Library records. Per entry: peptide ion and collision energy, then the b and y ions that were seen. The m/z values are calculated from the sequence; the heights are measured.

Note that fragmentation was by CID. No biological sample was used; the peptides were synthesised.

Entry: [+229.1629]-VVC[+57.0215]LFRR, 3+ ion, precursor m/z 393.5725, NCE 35
166.114 1 y2^2
175.119 55 y1
239.648 7 y3^2
296.190 12 y4^2
329.239 40 b1
331.220 9 y2
376.205 7 y5^2
425.739 18 y6^2
428.307 83 b2
478.288 20 y3
502.799 100 b6^2
588.338 61 b3
591.373 7 y4
701.422 19 b4
751.403 1 y5
848.490 10 b5
850.472 4 y6

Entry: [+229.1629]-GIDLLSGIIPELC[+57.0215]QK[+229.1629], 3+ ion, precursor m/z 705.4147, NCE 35
376.276 34 y1
389.228 1 y4^2
400.276 7 b2
453.749 1 y5^2
502.276 100 y6^2
504.334 8 y2
515.303 2 b3
558.818 12 y7^2
615.360 7 y8^2
628.387 9 b4
643.871 3 y9^2
664.365 22 y3
687.387 31 y10^2
741.471 8 b5
743.929 2 y11^2
777.449 5 y4
828.503 4 b6
857.984 2 y13^2
885.524 23 b7
906.492 3 y5
998.608 31 b8
1003.544 90 y6
1111.692 44 b9
1116.628 3 y7

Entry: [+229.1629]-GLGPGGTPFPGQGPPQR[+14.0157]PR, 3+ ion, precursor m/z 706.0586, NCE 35
272.172 11 y2
285.677 2 y4^2
287.192 25 b1
382.730 20 y6^2
400.276 33 b2
411.241 19 y7^2
442.288 2 y3
457.297 55 b3
475.270 6 y8^2
503.781 2 y9^2
552.307 39 y10^2
554.350 7 b4
570.347 2 y4
611.371 15 b5
625.841 4 y11^2
667.400 11 y5
668.393 33 b6
674.368 62 y12^2
724.891 5 y13^2
753.402 15 y14^2
764.453 12 y6
769.441 96 b7
781.913 3 y15^2
821.474 20 y7
830.439 61 y16^2
858.950 100 y17^2
866.493 1 b8
923.002 38 b17^2
949.533 6 y8
971.528 35 b18^2
1006.554 4 y9
1013.562 73 b9
1103.607 14 y10
1167.636 3 b11
1295.695 4 b12
1347.728 1 y12
1352.716 6 b13
1674.880 1 b16

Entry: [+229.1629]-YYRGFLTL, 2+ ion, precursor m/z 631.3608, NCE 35
233.150 14 y2
385.213 5 b4^2
393.234 14 b1
458.748 27 b5^2
515.290 36 b6^2
556.297 73 b2
565.813 100 b7^2
712.398 9 b3
869.488 23 y7
916.488 9 b5
1029.572 14 b6

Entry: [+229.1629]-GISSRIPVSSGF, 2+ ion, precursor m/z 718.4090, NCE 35
223.108 6 y2
287.192 21 b1
310.140 3 y3
397.172 9 y4
400.276 28 b2
422.266 7 b6^2
431.743 2 y8^2
470.793 12 b7^2
475.259 1 y9^2
487.308 15 b3
496.240 2 y5
518.775 3 y10^2
520.327 27 b8^2
563.843 22 b9^2
574.340 12 b4
575.317 10 y11^2
593.293 87 y6
607.359 28 b10^2
635.869 100 b11^2
706.377 12 y7
730.441 31 b5
843.525 23 b6
862.478 7 y8
940.578 2 b7
949.510 13 y9
1036.542 44 y10
1039.646 14 b8
1126.678 6 b9
1149.626 13 y11
1213.710 2 b10
1270.732 2 b11

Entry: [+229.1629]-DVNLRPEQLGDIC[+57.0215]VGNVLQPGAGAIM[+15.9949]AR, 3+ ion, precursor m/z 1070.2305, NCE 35
345.197 5 b1
527.298 7 b7^2
558.308 2 b3
634.334 5 y6
657.353 2 y13^2
671.393 4 b4
685.864 4 y14^2
705.371 2 y7
733.894 95 b11^2
735.398 2 y15^2
762.393 4 y8
790.436 9 b12^2
827.494 7 b5
859.445 60 y9
870.451 19 b13^2
919.985 16 b14^2
924.546 5 b6
929.469 4 y18^2
948.496 9 b15^2
957.980 2 y19^2
987.504 14 y10
1005.517 37 b16^2
1014.522 4 y20^2
1053.589 7 b7
1055.052 30 b17^2
1100.588 14 y11
1111.594 37 b18^2
1175.623 100 b19^2
1181.648 2 b8
1191.599 2 y23^2
1199.656 5 y12
1224.149 2 b20^2
1252.660 4 b21^2
1269.649 4 y24^2
1288.179 4 b22^2
1294.732 2 b9
1313.699 4 y13
1316.689 4 b23^2
1326.191 2 y25^2
1351.753 5 b10
1352.208 7 b24^2
1370.721 7 y14
1383.213 2 y26^2
1408.750 5 b25^2
1432.747 5 y27^2
1466.780 7 b11
1469.789 2 y15
1482.268 4 b26^2
1517.786 4 b27^2
1579.864 4 b12
1629.820 2 y16
1742.904 11 y17

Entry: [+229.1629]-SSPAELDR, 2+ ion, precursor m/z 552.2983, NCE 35
175.119 35 y1
290.146 2 y2
317.202 12 b1
350.685 2 y6^2
403.230 51 y3
404.234 37 b2
501.287 1 b3
532.273 3 y4
572.324 17 b4
603.310 3 y5
700.362 56 y6
701.367 99 b5
787.394 13 y7
814.451 18 b6
929.478 100 b7

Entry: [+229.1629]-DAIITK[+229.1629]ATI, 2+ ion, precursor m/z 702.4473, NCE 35
345.197 44 b1
416.234 35 b2
529.318 61 b3
530.352 5 y8^2
550.858 75 b6^2
586.376 94 b7^2
636.900 100 b8^2
642.402 38 b4
661.445 21 y4
743.450 13 b5
762.492 49 y5
875.576 68 y6
988.660 28 y7
1059.698 47 y8
1100.708 1 b6

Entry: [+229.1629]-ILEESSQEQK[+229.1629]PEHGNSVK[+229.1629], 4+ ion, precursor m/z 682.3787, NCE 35
343.254 6 b1
376.276 27 y1
435.753 21 y6^2
456.338 8 b2
475.344 19 y2
485.289 4 y9^3
527.975 4 y10^3
548.801 17 y8^2
562.376 25 y3
570.990 8 y11^3
585.381 19 b3
613.676 8 y12^3
642.686 12 y13^3
665.358 54 b13^3
671.697 12 y14^3
676.419 8 y4
714.424 27 b4
722.379 42 b15^3
727.430 23 y9^2
733.441 50 y5
751.390 21 b16^3
757.725 4 y16^3
784.413 10 b17^3
791.459 15 y10^2
795.420 8 y17^3
801.456 21 b5
815.956 100 b10^2
855.981 12 y11^2
864.483 2 b11^2
870.500 12 y6
888.488 8 b6
920.010 6 y12^2
929.004 46 b12^2
963.526 2 y13^2
997.533 10 b13^2
999.542 2 y7
1007.042 2 y14^2
1016.546 6 b7
1096.595 15 y8
1145.589 8 b8
1273.647 2 b9

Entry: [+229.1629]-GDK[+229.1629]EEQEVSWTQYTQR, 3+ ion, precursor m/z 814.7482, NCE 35
287.192 2 b1
303.178 2 y2
380.242 2 b3^2
402.219 21 b2
404.225 4 y3
444.763 13 b4^2
509.284 26 b5^2
567.289 9 y4
573.314 25 b6^2
637.835 100 b7^2
649.312 1 y10^2
687.369 45 b8^2
695.347 12 y5
713.341 2 y11^2
730.885 34 b9^2
759.477 4 b3
777.863 2 y12^2
796.395 42 y6
823.925 5 b10^2
874.449 8 b11^2
888.519 2 b4
938.478 16 b12^2
982.474 20 y7
1017.562 3 b5
1020.010 13 b13^2
1021.013 50 y14^2
1069.506 60 y8
1070.534 24 b14^2
1078.526 5 y15^2
1134.563 23 b15^2
1145.620 4 b6
1168.575 25 y9
1274.663 3 b7
1297.617 7 y10
1373.731 3 b8
1425.676 8 y11
1460.763 2 b9
1554.718 4 y12

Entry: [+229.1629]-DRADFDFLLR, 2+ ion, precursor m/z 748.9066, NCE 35
345.197 6 b1
401.287 1 y3
475.232 7 b6^2
501.298 4 b2
548.355 100 y4
572.335 2 b3
576.812 40 y9^2
605.309 11 b8^2
661.851 9 b9^2
663.382 4 y5
687.362 39 b4
810.451 41 y6
834.431 1 b5
925.478 2 y7
949.458 77 b6
996.515 7 y8
1096.526 2 b7
1152.616 4 y9
1209.610 3 b8
1322.694 14 b9

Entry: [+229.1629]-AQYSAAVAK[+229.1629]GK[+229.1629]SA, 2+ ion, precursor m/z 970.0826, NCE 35
301.207 6 b1
429.266 24 b2
534.345 5 y3
559.869 2 y7^2
591.366 27 y4
592.329 16 b3
630.906 5 y9^2
674.422 21 y10^2
679.361 22 b4
703.414 5 b10^2
750.398 28 b5
755.953 8 y11^2
819.983 26 y12^2
821.435 57 b6
882.043 100 b11^2
920.504 41 b7
925.559 35 b12^2
948.624 30 y5
991.541 17 b8
1019.661 60 y6
1118.730 30 y7
1189.767 29 y8
1260.804 19 y9
1347.836 28 y10
1348.799 41 b9
1405.820 5 b10
1510.899 16 y11
1638.958 9 y12

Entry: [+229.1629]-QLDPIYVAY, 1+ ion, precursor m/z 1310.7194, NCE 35
471.313 6 b2
586.340 100 b3
683.393 4 b4
725.387 2 y6
796.477 24 b5
959.540 53 b6
1058.608 76 b7
1129.646 55 b8

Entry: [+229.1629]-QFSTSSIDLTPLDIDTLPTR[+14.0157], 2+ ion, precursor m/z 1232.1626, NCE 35
358.229 4 b1
387.235 5 y3
500.319 3 y4
505.297 10 b2
592.329 9 b3
601.367 57 y5
693.377 9 b4
716.394 7 y6
780.409 13 b5
798.946 1 y14^2
829.478 70 y7
867.441 17 b6
944.505 8 y8
980.525 21 b7
1057.589 2 y9
1095.552 100 b8
1154.642 78 y10
1208.636 34 b9
1255.689 26 y11
1309.684 63 b10
1368.773 76 y12
1483.800 28 y13
1519.821 6 b12
1596.884 9 y14
1634.848 38 b13
1683.916 8 y15
1747.932 4 b14
1770.948 8 y16
1862.958 18 b15
1871.996 3 y17
1959.028 7 y18
1964.006 1 b16